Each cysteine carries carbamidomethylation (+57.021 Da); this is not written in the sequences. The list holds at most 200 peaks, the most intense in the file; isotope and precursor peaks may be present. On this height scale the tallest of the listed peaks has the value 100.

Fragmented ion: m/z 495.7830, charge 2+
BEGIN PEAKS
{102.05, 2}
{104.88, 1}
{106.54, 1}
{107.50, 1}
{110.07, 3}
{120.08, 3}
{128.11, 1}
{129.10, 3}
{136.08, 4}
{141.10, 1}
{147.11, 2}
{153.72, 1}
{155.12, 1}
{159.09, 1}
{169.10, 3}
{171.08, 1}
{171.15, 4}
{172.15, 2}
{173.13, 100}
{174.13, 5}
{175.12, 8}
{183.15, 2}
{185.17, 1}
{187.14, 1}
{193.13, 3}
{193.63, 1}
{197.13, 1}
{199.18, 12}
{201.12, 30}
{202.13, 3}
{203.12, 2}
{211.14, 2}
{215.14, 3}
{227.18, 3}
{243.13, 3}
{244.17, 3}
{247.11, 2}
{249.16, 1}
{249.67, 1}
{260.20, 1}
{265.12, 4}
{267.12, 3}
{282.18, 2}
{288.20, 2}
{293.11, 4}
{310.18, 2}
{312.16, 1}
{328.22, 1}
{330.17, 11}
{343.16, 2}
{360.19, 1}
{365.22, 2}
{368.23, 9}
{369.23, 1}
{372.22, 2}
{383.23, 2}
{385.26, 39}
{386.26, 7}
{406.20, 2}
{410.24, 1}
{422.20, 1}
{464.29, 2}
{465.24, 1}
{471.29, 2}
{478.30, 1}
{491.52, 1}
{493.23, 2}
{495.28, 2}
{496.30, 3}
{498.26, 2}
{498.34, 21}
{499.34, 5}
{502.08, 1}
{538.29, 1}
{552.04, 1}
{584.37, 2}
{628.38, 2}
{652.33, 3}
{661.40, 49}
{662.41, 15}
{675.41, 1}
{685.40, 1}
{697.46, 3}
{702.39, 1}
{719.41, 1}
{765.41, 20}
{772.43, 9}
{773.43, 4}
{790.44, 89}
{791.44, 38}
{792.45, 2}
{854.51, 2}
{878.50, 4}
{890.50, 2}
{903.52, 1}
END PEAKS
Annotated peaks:
ion	m/z
y1	175.12
y2	288.20
y3	385.26
y4	498.34
y4^2+	249.67
y5	661.40
y6	790.44
b2	201.12
b3	330.17
b4	493.23
y3-NH3	368.23
y6-H2O	772.43
b3-H2O	312.16
a2	173.13
a4	465.24
int LP-CO	183.15
int LP	211.14
int LE-CO	215.14
int LE	243.13
int EY-CO	265.12
int EY	293.11
int LEY	406.20
Imm-E	102.05
Imm-Y	136.08
a2 13C	174.13
b2 13C	202.13
y3 13C	386.26
y4 13C	499.34
y5 13C	662.41
y6-H2O 13C	773.43
y6 13C	791.44
y6 13C2	792.45
Peptide call: SLEYLPLR, probability 0.99
PTMs: none
Chemical formula: C46H75N11O13
Calculated monoisotopic mass: 989.5546 Da
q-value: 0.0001
Taxon: Homo sapiens
Measured neutral mass: 989.551 Da
Stretches of unproven order: S1-L2

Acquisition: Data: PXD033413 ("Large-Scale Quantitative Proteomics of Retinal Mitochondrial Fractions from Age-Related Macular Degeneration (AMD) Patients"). Source species: Homo sapiens. Sample conditions: material: retinal pigment epithelium, organelle-enriched fraction; clinical group: early AMD (Minnesota Grading System stage 2). Digestion protease: trypsin. Instrument used: Orbitrap Fusion Lumos.